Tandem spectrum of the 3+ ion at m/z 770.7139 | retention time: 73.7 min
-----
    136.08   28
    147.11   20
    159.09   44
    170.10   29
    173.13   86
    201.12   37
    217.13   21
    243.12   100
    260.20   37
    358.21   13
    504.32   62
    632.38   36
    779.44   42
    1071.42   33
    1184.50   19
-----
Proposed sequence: TVMWDHGDELFSLFGAPFLK
ID confidence: 90%
Alternative assignments: none found
Elemental formula: C110H156N24O29S
Precursor mass error: +0.3 ppm
Cleavages seen: 8 of 19
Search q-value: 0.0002
From protein: Carboxylic ester hydrolase (LOC100050685, A0A9L0SFT5)
Position in protein: 449-468
Protein's organism: Equus caballus
Residues whose order the peaks leave open: T1-V2, M3-E9, F11-L13, G15-A16, P17-F18
Peak labels:
- 147.11: y(1)
- 159.09: imm. W
- 173.13: a(2)
- 201.12: b(2)
- 260.20: y(2)
- 358.21: int. PFL
- 504.32: y(4)
- 632.38: y(6)
- 779.44: y(7)
- 1071.42: b(9)
- 1184.50: b(10)

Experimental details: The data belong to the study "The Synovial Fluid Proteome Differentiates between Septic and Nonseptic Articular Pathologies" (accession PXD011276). Organism(s): Equus caballus. The study profiles the equine synovial fluid proteome to find protein markers that separate septic from non-septic joint disease, and osteoarthritis from osteochondrosis. Synovial fluid from clinically diagnosed horses and from healthy abattoir joints was compared by label-free quantitative proteomics. The runs here cover the healthy, osteoarthritis and osteochondrosis groups. Sample conditions: material: synovial fluid; health: osteochondrosis; extract: ProteoMiner low-abundance protein enrichment, on-bead tryptic digest. Digestion protease: trypsin. Which instrument? Q Exactive.